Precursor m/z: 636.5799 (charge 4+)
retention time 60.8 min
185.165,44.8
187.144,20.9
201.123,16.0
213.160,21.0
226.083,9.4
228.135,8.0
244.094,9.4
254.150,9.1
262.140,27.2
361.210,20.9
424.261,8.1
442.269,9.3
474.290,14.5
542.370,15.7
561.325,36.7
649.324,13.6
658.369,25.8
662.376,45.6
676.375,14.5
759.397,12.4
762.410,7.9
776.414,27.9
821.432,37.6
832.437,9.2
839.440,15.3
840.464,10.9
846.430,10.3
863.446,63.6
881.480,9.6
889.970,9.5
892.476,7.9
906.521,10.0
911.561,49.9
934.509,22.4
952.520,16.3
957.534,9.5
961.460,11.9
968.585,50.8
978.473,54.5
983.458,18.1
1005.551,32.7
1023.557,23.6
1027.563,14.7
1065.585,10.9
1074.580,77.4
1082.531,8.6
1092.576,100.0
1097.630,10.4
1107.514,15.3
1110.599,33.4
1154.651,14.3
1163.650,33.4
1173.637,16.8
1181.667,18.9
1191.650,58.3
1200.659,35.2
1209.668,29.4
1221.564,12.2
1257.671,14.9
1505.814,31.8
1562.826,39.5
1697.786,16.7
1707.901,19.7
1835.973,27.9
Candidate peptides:
1) EAKLPHYLASVLNEDSNTSLVDK 0.99
Modifications: none; Theoretical neutral mass: 2542.2915 Da; Error: -0.4 ppm; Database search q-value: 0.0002; Source protein: Hsp70 nucleotide exchange factor FES1 (FES1, Q59NN8); Measured neutral mass: 2542.290 Da; Order not shown by the fragments: E1-L4, P5-H6, D22-K23
What each peak is:
185.165,44.8 <internal VL-CO>
187.144,20.9 <none>
201.123,16.0 <internal SL>
213.160,21.0 <internal VL>
226.083,9.4 <internal NE-H2O>
228.135,8.0 <internal LN>
244.094,9.4 <internal NE>
254.150,9.1 <none>
262.140,27.2 <y2>
361.210,20.9 <y3>
424.261,8.1 <b4-H2O>
442.269,9.3 <b4>
474.290,14.5 <y4>
542.370,15.7 <none>
561.325,36.7 <y5>
649.324,13.6 <none>
658.369,25.8 <b6-H2O>
662.376,45.6 <y6>
676.375,14.5 <b6>
759.397,12.4 <y7-NH3>
762.410,7.9 <none>
776.414,27.9 <y7>
821.432,37.6 <b7-H2O>
832.437,9.2 <none>
839.440,15.3 <b7>
840.464,10.9 <none>
846.430,10.3 <y8-NH3>
863.446,63.6 <y8>
881.480,9.6 <none>
889.970,9.5 <none>
892.476,7.9 <none>
906.521,10.0 <none>
911.561,49.9 <none>
934.509,22.4 <b8-H2O>
952.520,16.3 <b8>
957.534,9.5 <none>
961.460,11.9 <y9-NH3>
968.585,50.8 <none>
978.473,54.5 <y9>
983.458,18.1 <none>
1005.551,32.7 <b9-H2O>
1023.557,23.6 <b9>
1027.563,14.7 <none>
1065.585,10.9 <none>
1074.580,77.4 <none>
1082.531,8.6 <none>
1092.576,100.0 <b10-H2O>
1097.630,10.4 <none>
1107.514,15.3 <y10>
1110.599,33.4 <b10>
1154.651,14.3 <none>
1163.650,33.4 <none>
1173.637,16.8 <none>
1181.667,18.9 <a11>
1191.650,58.3 <b11-H2O>
1200.659,35.2 <none>
1209.668,29.4 <b11>
1221.564,12.2 <y11>
1257.671,14.9 <none>
1505.814,31.8 <none>
1562.826,39.5 <none>
1697.786,16.7 <none>
1707.901,19.7 <none>
1835.973,27.9 <none>

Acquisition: Taxon: Candida albicans. The study develops mass spectrometry and bioinformatics pipelines to detect low-level amino acid misincorporation across the Candida albicans proteome. It compares a wild-type strain with an engineered strain that misincorporates leucine at high levels at CUG codons. Each lysate was split into 8 gel fractions, and the fractions were reinjected using exclusion lists. Sample details: strain: T0; genotype: wild type; material: cells; medium: YPD; time: exponential phase (OD 1.0-1.5). The protein sample was treated with trypsin for digestion. These spectra were measured on Q Exactive.